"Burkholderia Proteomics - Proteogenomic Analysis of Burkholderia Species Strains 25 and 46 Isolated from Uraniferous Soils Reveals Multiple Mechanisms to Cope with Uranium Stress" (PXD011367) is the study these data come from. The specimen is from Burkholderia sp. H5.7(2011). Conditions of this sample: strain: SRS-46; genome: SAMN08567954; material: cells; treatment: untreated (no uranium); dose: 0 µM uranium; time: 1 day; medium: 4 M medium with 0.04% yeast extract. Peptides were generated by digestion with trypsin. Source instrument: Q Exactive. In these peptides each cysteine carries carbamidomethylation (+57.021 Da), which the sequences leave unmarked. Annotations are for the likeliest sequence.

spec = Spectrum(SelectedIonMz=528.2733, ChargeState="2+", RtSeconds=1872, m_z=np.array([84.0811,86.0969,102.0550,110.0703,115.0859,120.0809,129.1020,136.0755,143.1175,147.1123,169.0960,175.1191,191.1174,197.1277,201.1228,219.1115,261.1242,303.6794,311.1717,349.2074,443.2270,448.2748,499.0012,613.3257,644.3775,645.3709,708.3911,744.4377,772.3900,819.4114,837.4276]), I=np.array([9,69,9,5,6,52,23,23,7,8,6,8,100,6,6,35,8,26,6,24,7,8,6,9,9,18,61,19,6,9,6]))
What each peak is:
- 147.1123: y1
- 349.2074: y3
- 448.2748: y4
- 708.3911: y6
- 837.4276: y7
- 219.1115: b2
- 129.1020: y1-H2O
- 191.1174: a2
- 201.1228: internal-VT
- 261.1242: internal-PY
- 84.0811: imm. K-NH3
- 102.0550: imm. E
- 120.0809: imm. F
- 136.0755: imm. Y
What it could be:
1. AFEPYVTTK, 99%
Theoretical neutral mass: 1054.5335 Da | Matched intensity: 63% | Bonds covered: 5 of 8 | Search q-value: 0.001 | Residues the ladder does not order: A1-F2, P4-Y5